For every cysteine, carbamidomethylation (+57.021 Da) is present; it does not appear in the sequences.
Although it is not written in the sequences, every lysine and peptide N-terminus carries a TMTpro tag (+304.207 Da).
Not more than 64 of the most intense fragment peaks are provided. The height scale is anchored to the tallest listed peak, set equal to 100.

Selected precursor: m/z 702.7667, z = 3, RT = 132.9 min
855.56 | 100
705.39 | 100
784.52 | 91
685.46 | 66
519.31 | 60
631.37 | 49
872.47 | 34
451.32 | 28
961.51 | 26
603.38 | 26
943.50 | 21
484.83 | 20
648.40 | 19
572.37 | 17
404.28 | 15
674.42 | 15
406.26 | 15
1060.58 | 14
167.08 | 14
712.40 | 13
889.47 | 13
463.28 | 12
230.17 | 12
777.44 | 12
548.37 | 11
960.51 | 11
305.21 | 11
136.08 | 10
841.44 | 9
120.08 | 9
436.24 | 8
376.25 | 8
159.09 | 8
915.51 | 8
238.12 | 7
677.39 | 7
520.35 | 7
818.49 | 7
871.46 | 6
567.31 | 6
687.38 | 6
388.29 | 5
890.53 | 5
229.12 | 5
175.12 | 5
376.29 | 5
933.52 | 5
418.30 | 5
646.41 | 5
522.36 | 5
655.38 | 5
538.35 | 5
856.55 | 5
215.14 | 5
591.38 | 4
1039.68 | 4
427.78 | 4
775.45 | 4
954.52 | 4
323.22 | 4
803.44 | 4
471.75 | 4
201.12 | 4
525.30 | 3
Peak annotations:
m/z 305.21: whole tag
m/z 376.25: b1
m/z 451.32: y1
m/z 525.30: y7-H2O++
m/z 572.37: b3
m/z 591.38: y3-CH4SO
m/z 648.40: y4-CH4SO
m/z 655.38: y3
m/z 685.46: b4
m/z 712.40: y4
m/z 777.44: y5-CH4SO
m/z 784.52: b5
m/z 841.44: y5
m/z 855.56: b6
m/z 890.53: y6-CH4SO
m/z 954.52: y6
m/z 1039.68: b8
Assignment: APVLVALALIEGGM[Oxidation]K [0.99]
Modifications: oxidation on M14
Theoretical neutral mass: 2105.2779 Da
Mass error: +0.2 ppm
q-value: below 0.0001
Taxon: Mus musculus
Residues whose order the peaks leave open: P2-V3, L7-A8, G13-M14

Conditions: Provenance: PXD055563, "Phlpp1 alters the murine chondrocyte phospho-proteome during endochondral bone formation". Species of origin: Mus musculus. Conditions of this sample: material: chondrocytes; extract: total protein (unenriched); fraction: 05. Protease: trypsin. Tandem mass spectra were obtained on Orbitrap Fusion Lumos.